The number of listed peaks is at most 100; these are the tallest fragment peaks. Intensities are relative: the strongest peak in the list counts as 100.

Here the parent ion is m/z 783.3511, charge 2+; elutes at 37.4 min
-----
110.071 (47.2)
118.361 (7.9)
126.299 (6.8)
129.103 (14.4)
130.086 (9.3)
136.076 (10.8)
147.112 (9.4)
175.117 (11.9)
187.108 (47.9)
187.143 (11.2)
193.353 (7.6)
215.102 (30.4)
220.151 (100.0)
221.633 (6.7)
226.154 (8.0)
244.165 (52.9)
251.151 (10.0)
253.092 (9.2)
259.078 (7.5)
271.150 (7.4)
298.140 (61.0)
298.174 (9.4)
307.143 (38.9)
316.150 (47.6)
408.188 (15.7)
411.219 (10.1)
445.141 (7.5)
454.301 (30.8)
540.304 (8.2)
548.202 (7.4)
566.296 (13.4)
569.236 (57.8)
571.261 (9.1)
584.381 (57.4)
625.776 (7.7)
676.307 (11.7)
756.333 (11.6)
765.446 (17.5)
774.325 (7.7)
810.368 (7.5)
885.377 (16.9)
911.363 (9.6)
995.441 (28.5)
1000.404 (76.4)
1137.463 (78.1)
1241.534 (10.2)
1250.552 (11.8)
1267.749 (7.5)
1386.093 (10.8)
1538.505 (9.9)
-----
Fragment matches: y1 +K (147.112), y2 +C(cam) (307.143), y3 +T (408.188), y4 +Y (571.261), y6 +GQ (756.333), y7 +E (885.377), y8 +D (1000.404), y9 +H (1137.463), y9^2 (569.236), y10 +I (1250.552), y10^2 (625.776), y11^2 +T (676.307), b2 +DV (215.102), b3 +T (316.150), b5 +IH (566.296), b7 +DE (810.368), b9 +GQ (995.441), y1-18 (129.103), y1-17 (130.086), b3-18 (298.140), b4-18 (411.219), b11-18 (1241.534), a2 (187.108), internal IH (251.151), internal HD (253.092), H immonium (110.071), Y immonium (136.076)
Best hit: DVTIHDEGQYTC(cam)K
Confidence: 0.99
Modified residues: carbamidomethylation on C12
Formula: C65H100N18O25S
Theoretical neutral mass: 1564.6828 Da
Precursor error: +3.1 ppm
Explained intensity: 63%
Bonds covered: 10 of 12
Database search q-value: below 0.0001
Protein's organism: Drosophila melanogaster
Measured neutral mass: 1564.688 Da

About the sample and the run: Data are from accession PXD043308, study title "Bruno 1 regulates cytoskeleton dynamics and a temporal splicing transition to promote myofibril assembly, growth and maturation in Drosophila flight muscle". The specimen is from Drosophila melanogaster. Sample details: material: flight muscle. The proteins underwent trypsin digestion. MS2 spectra: HCD, acquired on Q Exactive HF.